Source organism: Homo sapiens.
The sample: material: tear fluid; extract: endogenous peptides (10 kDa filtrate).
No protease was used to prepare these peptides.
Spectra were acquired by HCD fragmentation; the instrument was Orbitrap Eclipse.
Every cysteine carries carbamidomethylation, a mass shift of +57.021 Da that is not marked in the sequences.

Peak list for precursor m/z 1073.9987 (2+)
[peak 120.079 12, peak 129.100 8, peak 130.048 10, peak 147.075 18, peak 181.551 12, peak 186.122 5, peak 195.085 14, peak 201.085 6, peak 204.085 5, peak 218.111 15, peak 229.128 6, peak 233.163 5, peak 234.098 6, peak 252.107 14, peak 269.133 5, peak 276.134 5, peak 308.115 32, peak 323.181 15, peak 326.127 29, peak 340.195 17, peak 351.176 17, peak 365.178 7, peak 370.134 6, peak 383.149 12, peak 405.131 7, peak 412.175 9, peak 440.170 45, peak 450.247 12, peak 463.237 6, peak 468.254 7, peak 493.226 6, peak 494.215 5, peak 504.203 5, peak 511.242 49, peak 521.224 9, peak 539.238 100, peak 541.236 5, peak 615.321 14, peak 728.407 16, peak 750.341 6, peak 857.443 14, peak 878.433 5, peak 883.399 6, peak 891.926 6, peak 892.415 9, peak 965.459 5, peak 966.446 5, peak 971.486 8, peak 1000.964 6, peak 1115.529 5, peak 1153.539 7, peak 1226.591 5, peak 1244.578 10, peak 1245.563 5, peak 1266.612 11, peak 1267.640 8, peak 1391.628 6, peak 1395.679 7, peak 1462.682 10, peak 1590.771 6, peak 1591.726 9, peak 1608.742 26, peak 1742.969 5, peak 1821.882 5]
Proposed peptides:
1) GMHGGVPGGKQFIENGSEFAQ - 99%
Modified residues: none
Formula: C93H139N27O30S
Error: -3.4 ppm
Explained intensity: 70%
Cleavages seen: 11 of 20
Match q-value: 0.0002
From protein: Extracellular glycoprotein lacritin (LACRT, Q9GZZ8)
Location: 105-125
Neutral mass: 2145.983 Da
Fragment annotation: 120.08 [imm(F)], 130.05 [y1-NH3], 147.08 [y1], 186.12 [internal GK], 195.09 [internal HG], 201.09 [y2-NH3], 218.11 [y2], 252.11 [internal HGG], 276.13 [internal QF], 308.12 [b3-H2O], 326.13 [b3], 340.20 [internal PGGK], 351.18 [internal HGGV], 365.18 [y3], 383.15 [b4], 412.18 [a5], 440.17 [b5], 468.25 [internal PGGKQ], 511.24 [a6], 521.22 [b6-H2O], 539.24 [b6], 615.32 [internal PGGKQF], 750.34 [b9], 878.43 [b10], 883.40 [b18-NH3++], 891.93 [b18++], 965.46 [b19++], 1000.96 [b20++], 1153.54 [b12], 1395.68 [b14], 1590.77 [y15-H2O], 1591.73 [y15-NH3], 1608.74 [y15], 1821.88 [y18]